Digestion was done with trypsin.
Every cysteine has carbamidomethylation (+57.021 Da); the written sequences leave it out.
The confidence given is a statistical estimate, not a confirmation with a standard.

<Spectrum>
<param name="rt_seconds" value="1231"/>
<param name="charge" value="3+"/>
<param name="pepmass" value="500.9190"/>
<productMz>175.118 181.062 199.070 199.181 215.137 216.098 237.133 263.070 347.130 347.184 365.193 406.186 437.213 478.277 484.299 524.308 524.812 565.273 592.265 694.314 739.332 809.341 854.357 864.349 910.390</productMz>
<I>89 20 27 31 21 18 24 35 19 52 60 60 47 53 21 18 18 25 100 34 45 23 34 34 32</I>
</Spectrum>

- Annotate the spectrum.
  y1 +R at 175.118, y3 +FD at 437.213, y4 +Q at 565.273, y5 +E at 694.314, y6 +D at 809.341, y7 +T at 910.390, b2 +HV at 237.133, b3 +Q at 365.193, b4 +I at 478.277, b3-H2O at 347.184, internal LT at 215.137

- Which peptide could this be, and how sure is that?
  HVQILTDEQFDR
Match confidence: 99%
Alternative assignments: nothing close
Further peaks fit a co-eluting peptide: M(ox)DFWCAR, charge 2, m/z 501.20; its peaks: b2 at 263.070, y3 at 406.186, y4 at 592.265, y5 at 739.332, y6 at 854.357